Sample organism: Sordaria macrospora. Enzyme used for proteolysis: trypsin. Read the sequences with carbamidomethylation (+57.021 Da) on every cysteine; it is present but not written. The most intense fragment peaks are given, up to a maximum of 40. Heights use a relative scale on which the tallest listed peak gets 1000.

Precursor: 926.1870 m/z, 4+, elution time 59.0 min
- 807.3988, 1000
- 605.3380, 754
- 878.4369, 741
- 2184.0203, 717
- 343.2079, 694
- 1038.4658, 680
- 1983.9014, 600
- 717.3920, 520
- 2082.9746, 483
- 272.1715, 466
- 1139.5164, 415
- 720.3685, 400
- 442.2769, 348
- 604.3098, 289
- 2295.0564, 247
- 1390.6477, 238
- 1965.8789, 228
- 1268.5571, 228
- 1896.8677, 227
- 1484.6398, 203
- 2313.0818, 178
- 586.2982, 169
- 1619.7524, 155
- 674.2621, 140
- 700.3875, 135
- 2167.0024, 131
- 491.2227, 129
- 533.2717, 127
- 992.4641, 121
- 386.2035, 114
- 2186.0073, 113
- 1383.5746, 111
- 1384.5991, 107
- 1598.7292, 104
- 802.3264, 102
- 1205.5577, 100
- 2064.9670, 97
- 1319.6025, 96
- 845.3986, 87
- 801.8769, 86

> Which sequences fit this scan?
IGSQFAITEEENAQTVSGNKLTDETCASDYVAPR 0.99

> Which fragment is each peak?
{"272.17": "y2+", "343.21": "y3+", "386.20": "b4+", "442.28": "y4+", "533.27": "b5+", "586.30": "b6-H2O+", "604.31": "b6+", "605.34": "y5+", "717.39": "b7+", "720.37": "y6+", "807.40": "y7+", "878.44": "y8+", "992.46": "y18++", "1038.47": "y9+", "1139.52": "y10+", "1205.56": "b11+", "1268.56": "y11+", "1319.60": "b12+", "1383.57": "y12+", "1390.65": "b13+", "1484.64": "y13+", "1619.75": "b15+", "1896.87": "y17+", "1965.88": "y18-H2O+", "1983.90": "y18+", "2064.97": "y19-H2O+", "2082.97": "y19+", "2167.00": "y20-NH3+", "2184.02": "y20+", "2295.06": "y21-NH3+"}

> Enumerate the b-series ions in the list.
b4, b5, b6, b7, b11, b12, b13 and b15.

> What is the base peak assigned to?
What appears at m/z 807.3988 is y7+, namely the last 7 residues (SDYVAPR), charge 1+.